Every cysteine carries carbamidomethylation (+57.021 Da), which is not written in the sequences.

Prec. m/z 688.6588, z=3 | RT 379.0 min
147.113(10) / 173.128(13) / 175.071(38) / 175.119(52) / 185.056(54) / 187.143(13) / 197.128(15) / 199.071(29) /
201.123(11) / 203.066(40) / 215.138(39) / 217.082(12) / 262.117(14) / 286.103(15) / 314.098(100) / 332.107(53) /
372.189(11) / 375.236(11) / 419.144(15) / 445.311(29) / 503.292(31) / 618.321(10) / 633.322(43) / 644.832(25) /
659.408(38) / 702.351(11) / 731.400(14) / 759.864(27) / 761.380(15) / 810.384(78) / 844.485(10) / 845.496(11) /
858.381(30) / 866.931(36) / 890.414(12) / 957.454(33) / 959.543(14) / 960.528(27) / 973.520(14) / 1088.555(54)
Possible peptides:
  DSEITDDSIDEILDKAER	0.99
Elemental formula: C84H138N22O38 | Precursor error: +0.2 ppm | Bond coverage: 13 of 17 | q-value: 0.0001 | Precursor neutral mass: 2062.955 Da
Annotation:
147.113(10) <unknown> / 173.128(13) <internal-SI-CO> / 175.071(38) <a2> / 175.119(52) <y1> / 185.056(54) <b2-H2O> / 187.143(13) <internal-IT-CO> / 197.128(15) <internal-IT-H2O> / 199.071(29) <internal-SE-H2O> /
201.123(11) <internal-SI> / 203.066(40) <b2> / 215.138(39) <internal-IT> / 217.082(12) <internal-SE> / 262.117(14) <unknown> / 286.103(15) <unknown> / 314.098(100) <b3-H2O> / 332.107(53) <b3> /
372.189(11) <unknown> / 375.236(11) <unknown> / 419.144(15) <unknown> / 445.311(29) <unknown> / 503.292(31) <y4> / 618.321(10) <y5> / 633.322(43) <unknown> / 644.832(25) <y11²⁺> /
659.408(38) <unknown> / 702.351(11) <y12²⁺> / 731.400(14) <y6> / 759.864(27) <y13²⁺> / 761.380(15) <unknown> / 810.384(78) <y14²⁺> / 844.485(10) <y7> / 845.496(11) <unknown> /
858.381(30) <unknown> / 866.931(36) <y15²⁺> / 890.414(12) <unknown> / 957.454(33) <unknown> / 959.543(14) <unknown> / 960.528(27) <unknown> / 973.520(14) <y8> / 1088.555(54) <y9>

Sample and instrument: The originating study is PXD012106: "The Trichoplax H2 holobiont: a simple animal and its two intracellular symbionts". The sample originates from Trichoplax sp. H2. The sample: material: whole animals. Proteins were cut into peptides with trypsin. Acquisition: HCD on Q Exactive.